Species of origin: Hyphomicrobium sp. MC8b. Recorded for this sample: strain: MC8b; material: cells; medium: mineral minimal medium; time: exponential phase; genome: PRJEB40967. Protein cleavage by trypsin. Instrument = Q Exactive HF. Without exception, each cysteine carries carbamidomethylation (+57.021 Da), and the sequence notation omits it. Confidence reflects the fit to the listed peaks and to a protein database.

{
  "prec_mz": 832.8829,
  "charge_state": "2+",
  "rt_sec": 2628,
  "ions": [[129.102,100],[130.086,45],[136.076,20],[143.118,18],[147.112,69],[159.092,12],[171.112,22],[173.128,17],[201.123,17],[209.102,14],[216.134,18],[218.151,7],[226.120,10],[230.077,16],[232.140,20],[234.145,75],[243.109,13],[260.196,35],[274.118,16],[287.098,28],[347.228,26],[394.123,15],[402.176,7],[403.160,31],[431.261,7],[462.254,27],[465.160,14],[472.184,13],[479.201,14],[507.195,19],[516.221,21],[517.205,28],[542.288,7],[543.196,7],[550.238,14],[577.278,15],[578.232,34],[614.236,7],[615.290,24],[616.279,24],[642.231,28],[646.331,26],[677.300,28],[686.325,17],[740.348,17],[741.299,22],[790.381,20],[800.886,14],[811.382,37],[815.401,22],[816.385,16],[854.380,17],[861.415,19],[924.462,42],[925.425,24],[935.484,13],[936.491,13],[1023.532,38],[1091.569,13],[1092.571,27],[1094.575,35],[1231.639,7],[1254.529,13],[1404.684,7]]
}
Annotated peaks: 129.102 -> y(1)-H2O, 234.145 -> y(2), 147.112 -> y(1), 130.086 -> y(1)-NH3, 924.462 -> y(8), 1023.532 -> y(9), 811.382 -> y(7), 1094.575 -> y(10), 578.232 -> b(6)-CH4SO, 642.231 -> b(6), 287.098 -> b(3), 677.300 -> b(7)-CH4SO, 462.254 -> y(4), 347.228 -> y(3), 925.425 -> b(9), 741.299 -> b(7), 171.112 -> AV internal, 790.381 -> b(8)-CH4SO, 136.076 -> imm Y, 507.195 -> b(5)-CH4SO, 861.415 -> b(9)-CH4SO, 216.134 -> y(2)-H2O, 143.118 -> AV-CO internal, 201.123 -> LS internal, 740.348 -> y(6), 173.128 -> LS-CO internal, 854.380 -> b(8), 230.077 -> b(2), 394.123 -> YDD internal, 577.278 -> y(5), 465.160 -> AYDD internal, 209.102 -> HA internal, 800.886 -> parent-CH4SO(2+), 1254.529 -> b(12)-CH4SO, 614.236 -> a(6), 1231.639 -> y(11)
Call: DNGM[Oxidation]HAVIAYDDLSK (prob. 99%)
PTMs: oxidation on M4; Observed mass: 1663.751 Da; Order not shown by the fragments: D1-N2